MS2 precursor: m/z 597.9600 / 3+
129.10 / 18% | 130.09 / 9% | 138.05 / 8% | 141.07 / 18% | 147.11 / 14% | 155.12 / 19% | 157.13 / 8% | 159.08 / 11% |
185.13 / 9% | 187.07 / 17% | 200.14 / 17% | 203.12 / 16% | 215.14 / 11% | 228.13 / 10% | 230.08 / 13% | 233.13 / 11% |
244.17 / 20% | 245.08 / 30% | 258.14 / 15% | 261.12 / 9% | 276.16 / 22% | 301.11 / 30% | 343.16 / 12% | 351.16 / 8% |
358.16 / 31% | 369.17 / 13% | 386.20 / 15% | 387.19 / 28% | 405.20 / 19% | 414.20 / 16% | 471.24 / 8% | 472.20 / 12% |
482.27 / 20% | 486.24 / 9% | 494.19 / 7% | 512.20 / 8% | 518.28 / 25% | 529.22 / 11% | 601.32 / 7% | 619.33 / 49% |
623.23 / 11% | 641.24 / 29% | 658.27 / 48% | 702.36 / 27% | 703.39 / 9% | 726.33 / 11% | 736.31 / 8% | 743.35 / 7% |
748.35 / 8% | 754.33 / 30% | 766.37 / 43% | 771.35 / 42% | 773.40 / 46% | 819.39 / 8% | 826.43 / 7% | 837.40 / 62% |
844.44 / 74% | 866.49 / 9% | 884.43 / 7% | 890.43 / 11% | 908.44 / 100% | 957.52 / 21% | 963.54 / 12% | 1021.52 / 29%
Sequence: ADNIDEIIAAM(+15.99)TLEEK
How sure: 99%
PTMs: oxidation on M11 | Elemental formula: C75H126N18O30S | Precursor mass error: -1.5 ppm | Intensity explained: 82% | Bonds covered: 14 of 15 | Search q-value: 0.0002 | Protein match: Exo-1,4-beta glucosidase (PBR_0352, D8DY03) | Location: 27-42 | Stretches of unproven order: A1-D2
Ions assigned: 908.44 is y8 | 844.44 is y8-CH4SO | 837.40 is y7 | 619.33 is y5 | 658.27 is b6 | 773.40 is y7-CH4SO | 766.37 is y6 | 771.35 is b7 | 358.16 is int(IDE) | 245.08 is int(DE) | 301.11 is b3 | 754.33 is b7-NH3 | 1021.52 is y9 | 641.24 is b6-NH3 | 387.19 is y3-H2O | 702.36 is y6-CH4SO | 518.28 is y4 | 276.16 is y2 | 957.52 is y9-CH4SO | 405.20 is y3 | 129.10 is y1-H2O | 187.07 is b2 | 200.14 is int(NI-CO) | 414.20 is b4 | 258.14 is y2-H2O | 386.20 is a4 | 147.11 is y1 | 230.08 is int(DN) | 343.16 is int(DNI) | 472.20 is int(NIDE) | 159.08 is a2 | 890.43 is y8-H2O | 529.22 is b5 | 215.14 is int(TL) | 228.13 is int(NI) | 185.13 is int(IA) | 130.09 is y1-NH3 | 748.35 is y6-H2O | 471.24 is int(IDEI) | 157.13 is int(IA-CO) | 819.39 is y7-H2O | 512.20 is b5-NH3 | 601.32 is y5-H2O | 743.35 is a7 | 884.43 is b8

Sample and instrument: Organism of origin: Segatella baroniae B14. Sample conditions: strain: B14; material: cells; medium: M2-B. Digestion of the proteins employed trypsin. Acquired on Q Exactive HF with HCD.